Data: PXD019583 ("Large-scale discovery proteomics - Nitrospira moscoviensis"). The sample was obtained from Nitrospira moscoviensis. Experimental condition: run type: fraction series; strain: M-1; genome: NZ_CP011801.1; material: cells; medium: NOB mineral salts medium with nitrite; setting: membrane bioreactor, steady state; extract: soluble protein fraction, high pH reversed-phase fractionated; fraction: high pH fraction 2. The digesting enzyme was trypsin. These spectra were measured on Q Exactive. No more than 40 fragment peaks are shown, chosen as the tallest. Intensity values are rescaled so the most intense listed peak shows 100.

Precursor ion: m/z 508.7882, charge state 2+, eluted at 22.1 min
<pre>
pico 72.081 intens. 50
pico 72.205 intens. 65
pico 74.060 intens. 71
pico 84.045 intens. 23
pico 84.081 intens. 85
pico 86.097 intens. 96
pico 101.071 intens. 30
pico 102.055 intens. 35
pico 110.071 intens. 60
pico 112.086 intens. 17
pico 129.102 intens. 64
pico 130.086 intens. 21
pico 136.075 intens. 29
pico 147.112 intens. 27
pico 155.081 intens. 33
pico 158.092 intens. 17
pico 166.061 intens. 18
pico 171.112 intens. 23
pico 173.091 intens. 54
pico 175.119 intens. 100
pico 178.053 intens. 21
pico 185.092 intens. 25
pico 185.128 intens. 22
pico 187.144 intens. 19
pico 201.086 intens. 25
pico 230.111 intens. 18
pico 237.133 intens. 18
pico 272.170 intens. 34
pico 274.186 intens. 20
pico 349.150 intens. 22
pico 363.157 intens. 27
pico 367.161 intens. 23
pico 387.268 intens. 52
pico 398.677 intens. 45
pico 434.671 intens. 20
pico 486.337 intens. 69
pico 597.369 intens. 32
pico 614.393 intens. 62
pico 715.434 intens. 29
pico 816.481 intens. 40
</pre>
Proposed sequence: EATTQVIVR - 99%
Chemical formula: C43H77N13O15
Error: -4.3 ppm
Explained intensity: 55%
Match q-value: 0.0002
Protein match: Putative Type IV pili biogenesis protein PilQ (NITMOv2_1246, A0A0K2G9X9)
Position in protein: 590-598
Organism: Nitrospira moscoviensis
Observed mass: 1015.562 Da
Order taken from the database: E1-A2
Peak annotations: [(72.081, "immonium V"), (74.060, "immonium T"), (84.045, "immonium E-H2O"), (86.097, "immonium L/I"), (101.071, "immonium Q"), (102.055, "a1+"), (112.086, "immonium R-NH3"), (158.092, "y1-NH3+"), (173.091, "a2+"), (175.119, "y1+"), (201.086, "b2+"), (230.111, "int TQ"), (274.186, "y2+"), (387.268, "y3+"), (486.337, "y4+"), (597.369, "y5-NH3+"), (614.393, "y5+"), (715.434, "y6+"), (816.481, "y7+")]